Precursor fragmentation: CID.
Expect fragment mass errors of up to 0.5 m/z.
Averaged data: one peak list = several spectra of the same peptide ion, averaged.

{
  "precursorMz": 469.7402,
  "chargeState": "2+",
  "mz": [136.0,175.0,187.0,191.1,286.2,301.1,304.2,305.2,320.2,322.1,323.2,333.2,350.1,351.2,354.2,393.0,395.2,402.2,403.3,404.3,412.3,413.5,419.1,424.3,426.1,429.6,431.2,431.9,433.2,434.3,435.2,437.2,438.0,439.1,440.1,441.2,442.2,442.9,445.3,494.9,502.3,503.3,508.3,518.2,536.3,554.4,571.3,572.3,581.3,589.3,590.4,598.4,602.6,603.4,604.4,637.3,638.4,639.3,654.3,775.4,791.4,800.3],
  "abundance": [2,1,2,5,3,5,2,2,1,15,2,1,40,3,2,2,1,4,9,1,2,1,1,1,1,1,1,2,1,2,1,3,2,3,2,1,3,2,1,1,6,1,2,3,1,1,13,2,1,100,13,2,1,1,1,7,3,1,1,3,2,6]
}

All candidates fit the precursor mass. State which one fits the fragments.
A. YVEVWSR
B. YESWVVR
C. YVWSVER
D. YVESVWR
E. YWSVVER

E, that is, YWSVVER.

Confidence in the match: almost certain
Peak assignments: 304.2 is y2, 322.1 is a2, 350.1 is b2, 351.2 is b2 M+1, 403.3 is y3, 404.3 is y3 M+1, 437.2 is b3, 502.3 is y4, 503.3 is y4 M+1, 508.3 is a4, 518.2 is b4-H2O, 571.3 is y5-H2O, 589.3 is y5, 590.4 is y5 M+1, 775.4 is y6